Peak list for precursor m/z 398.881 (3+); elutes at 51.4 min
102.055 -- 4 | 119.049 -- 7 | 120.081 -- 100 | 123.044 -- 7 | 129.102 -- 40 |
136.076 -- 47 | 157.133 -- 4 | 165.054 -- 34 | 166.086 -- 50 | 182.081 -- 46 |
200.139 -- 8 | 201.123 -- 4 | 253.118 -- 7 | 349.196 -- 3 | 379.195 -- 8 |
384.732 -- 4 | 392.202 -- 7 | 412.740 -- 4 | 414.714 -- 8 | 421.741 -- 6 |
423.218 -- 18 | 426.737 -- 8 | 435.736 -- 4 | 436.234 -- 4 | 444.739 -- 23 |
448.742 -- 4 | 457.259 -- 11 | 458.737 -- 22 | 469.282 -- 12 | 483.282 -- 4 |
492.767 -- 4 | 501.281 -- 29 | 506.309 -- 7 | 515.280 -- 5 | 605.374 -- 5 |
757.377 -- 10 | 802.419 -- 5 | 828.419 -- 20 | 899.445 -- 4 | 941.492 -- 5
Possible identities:
1. AKNM[Oxidation]EVRAIF, 0.98
Modified residues: oxidation on M4; Calculated mass: 1193.6227 Da; Explained intensity: 37%; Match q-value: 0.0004; Source protein: 2',3'-cyclic-nucleotide 3'-phosphodiesterase (CNP, P09543); Protein positions: 385-394; Taxon: Homo sapiens; Neutral mass: 1193.621 Da
Interpreted peaks:
y1 166.086
y4 506.309
y5 605.374
b2 200.139
b7^2 423.218
b8^2 458.737
b9^2 515.280
b8-17 899.445
imm E 102.055
imm F 120.081

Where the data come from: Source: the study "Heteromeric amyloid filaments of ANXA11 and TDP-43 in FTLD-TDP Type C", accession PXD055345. Taxon: Homo sapiens. The sample: material: prefrontal cortex, sarkosyl-insoluble filament extract; clinical group: FTLD-TDP type C; extract: sarkosyl-insoluble, chymotrypsin digest; fraction: 5. Digestion enzyme: chymotrypsin. Acquired on Q Exactive Plus with HCD.